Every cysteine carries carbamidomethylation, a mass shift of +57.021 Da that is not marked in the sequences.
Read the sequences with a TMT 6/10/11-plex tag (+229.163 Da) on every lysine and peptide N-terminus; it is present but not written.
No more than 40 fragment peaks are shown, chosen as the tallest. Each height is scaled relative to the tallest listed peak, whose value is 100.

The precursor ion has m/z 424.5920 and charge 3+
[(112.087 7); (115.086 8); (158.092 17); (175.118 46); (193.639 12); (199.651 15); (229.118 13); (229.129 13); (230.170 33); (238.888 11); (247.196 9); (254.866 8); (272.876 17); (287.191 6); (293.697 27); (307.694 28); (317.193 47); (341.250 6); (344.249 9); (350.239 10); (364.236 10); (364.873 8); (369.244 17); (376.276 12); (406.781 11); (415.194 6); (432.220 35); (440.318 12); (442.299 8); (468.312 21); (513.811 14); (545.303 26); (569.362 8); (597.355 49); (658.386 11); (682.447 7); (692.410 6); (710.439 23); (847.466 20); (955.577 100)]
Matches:
1) RVELLDAAR 0.99
Modified residues: only the fixed ones
Calculated monoisotopic mass: 1270.7560 Da
Intensity explained: 69%
Backbone bonds with an ion: 7 of 8
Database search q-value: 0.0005
Annotated peaks: {"imm R-NH3": 112.087, "y1-NH3": 158.092, "y1": 175.118, "b1²⁺": 193.639, "internal VE": 229.118, "y2-NH3": 229.129, "whole tag": 230.170, "b3²⁺": 307.694, "y3": 317.193, "b4²⁺": 364.236, "y4-NH3": 415.194, "y4": 432.220, "b2-NH3": 468.312, "b7²⁺": 513.811, "y5": 545.303, "b3-NH3": 597.355, "y6": 658.386, "b4-NH3": 710.439, "b6": 955.577}

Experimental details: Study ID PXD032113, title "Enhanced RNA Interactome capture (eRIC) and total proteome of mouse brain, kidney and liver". The sample derives from Mus musculus. Sample details: strain: C57BL/6J; genotype: wild type. The digesting enzyme was trypsin. Source instrument: Orbitrap Fusion Lumos.